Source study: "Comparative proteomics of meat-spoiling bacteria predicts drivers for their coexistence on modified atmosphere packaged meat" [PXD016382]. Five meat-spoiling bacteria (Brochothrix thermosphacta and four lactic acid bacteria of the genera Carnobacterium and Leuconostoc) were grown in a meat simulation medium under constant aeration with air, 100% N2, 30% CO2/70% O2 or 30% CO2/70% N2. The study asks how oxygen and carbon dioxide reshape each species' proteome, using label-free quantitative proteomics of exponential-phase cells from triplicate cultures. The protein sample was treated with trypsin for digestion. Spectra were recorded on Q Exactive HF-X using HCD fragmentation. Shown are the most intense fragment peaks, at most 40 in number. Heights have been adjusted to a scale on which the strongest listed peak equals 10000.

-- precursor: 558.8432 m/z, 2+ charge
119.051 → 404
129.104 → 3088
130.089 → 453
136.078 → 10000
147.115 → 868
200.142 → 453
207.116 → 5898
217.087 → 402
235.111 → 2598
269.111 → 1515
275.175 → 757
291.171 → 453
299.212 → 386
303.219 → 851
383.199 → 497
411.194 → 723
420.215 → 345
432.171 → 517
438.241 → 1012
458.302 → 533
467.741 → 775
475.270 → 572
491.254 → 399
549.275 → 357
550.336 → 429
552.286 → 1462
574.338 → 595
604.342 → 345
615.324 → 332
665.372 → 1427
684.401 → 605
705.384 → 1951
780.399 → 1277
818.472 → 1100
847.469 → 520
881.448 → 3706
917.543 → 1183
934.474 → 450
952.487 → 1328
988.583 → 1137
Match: KAVITLAEGSK
P(correct): 99%
Alternatives: -
Formula: C49H89N13O16; Calculated mass: 1115.6550 Da; Intensity explained: 24%; Backbone bonds with an ion: 9 of 10; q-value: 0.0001; Protein match: Large ribosomal subunit protein uL23 (rplW, A0A1D2LV84); Protein positions: 77-87; Taxon: Brochothrix thermosphacta; Measured neutral mass: 1115.672 Da; Order not shown by the fragments: G9-S10
Peaks accounted for: y1 = 147.12, y3 = 291.17, y4 = 420.22, y5 = 491.25, y6 = 604.34, y7 = 705.38, y8 = 818.47, y9 = 917.54, y10 = 988.58, b2 = 200.14, b3 = 299.21, y1-H2O = 129.10, y1-NH3 = 130.09